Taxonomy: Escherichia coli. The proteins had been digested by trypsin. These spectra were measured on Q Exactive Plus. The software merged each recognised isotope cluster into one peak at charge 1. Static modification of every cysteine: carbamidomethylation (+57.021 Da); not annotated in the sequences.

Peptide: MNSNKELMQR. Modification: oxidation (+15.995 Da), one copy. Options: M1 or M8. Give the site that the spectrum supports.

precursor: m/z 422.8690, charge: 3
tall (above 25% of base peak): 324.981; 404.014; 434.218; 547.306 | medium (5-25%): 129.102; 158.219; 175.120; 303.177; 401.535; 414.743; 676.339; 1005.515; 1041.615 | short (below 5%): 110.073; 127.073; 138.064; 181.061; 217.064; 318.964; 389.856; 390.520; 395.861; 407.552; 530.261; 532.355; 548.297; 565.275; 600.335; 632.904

M(+15.99)NSNKELMQR, modified at M1. On the basis of y3+ at 434.218, y4+ at 547.306 and y8+ at 1005.515, the site that fits is M1, not M8.

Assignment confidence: confident, 99%
Peak assignments: y1+ (175.12), y2+ (303.18), parent-CH4SO+++ (401.54), y3+ (434.22), y4+ (547.31), y5+ (676.34), y8+ (1005.52)